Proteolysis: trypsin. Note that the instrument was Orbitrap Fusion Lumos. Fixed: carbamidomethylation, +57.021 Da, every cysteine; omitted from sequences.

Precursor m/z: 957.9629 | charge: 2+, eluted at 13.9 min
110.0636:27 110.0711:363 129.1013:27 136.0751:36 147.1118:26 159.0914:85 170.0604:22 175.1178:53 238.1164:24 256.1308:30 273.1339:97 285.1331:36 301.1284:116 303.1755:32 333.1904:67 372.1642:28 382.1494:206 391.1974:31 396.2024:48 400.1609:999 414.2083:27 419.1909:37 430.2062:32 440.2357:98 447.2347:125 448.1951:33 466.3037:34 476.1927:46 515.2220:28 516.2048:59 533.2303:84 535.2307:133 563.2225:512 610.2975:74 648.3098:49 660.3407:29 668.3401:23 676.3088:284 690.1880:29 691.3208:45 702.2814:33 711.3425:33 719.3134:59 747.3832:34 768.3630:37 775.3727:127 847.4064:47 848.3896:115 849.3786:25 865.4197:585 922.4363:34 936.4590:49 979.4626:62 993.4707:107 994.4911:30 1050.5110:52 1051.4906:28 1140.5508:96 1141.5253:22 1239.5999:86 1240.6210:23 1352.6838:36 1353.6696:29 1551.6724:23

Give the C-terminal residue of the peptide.
Lysine [K].

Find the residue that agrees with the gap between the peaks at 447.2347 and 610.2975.
The spacing of 163.0628 matches tyrosine (Y), whose residue mass is 163.0633.

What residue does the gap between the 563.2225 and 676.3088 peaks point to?
A difference of 113.0863 is observed; it matches leucine or isoleucine (L/I), residue mass 113.0841.

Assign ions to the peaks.
b3	400.16
y7	865.42
b4	563.22
H immonium	110.07
b5	676.31
b3-H2O	382.15
a4	535.23
b6	775.37
y3	447.23
int(HY)	301.13
y7-NH3	848.39
y9	993.47
int(HY-CO)	273.13
y10	1140.55
y11	1239.60
W immonium	159.09
int(PGTYN)	533.23
y4	610.30
y2	333.19
b8	979.46
int(PGTYNW)	719.31
b9	1050.51
a5	648.31
y8	936.46
y7-H2O	847.41
int(PGTY)	419.19
y6	768.36
Y immonium	136.08
int(FH)	285.13
y12	1352.68
b7	922.44
a6	747.38
y5	711.34
int(FHY)	448.20
y3-NH3	430.21
a3	372.16
int(HYI)	414.21
y1-H2O	129.10
y1	147.11
y12-NH3++	668.34

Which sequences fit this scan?
DFHYIVFGAPGTYNWK [0.99]

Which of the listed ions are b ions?
b3, b4, b5, b6, b7, b8 and b9.

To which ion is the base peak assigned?
Assignment for m/z 400.1609: b3, i.e. the first 3 residues (DFH), charge 1+.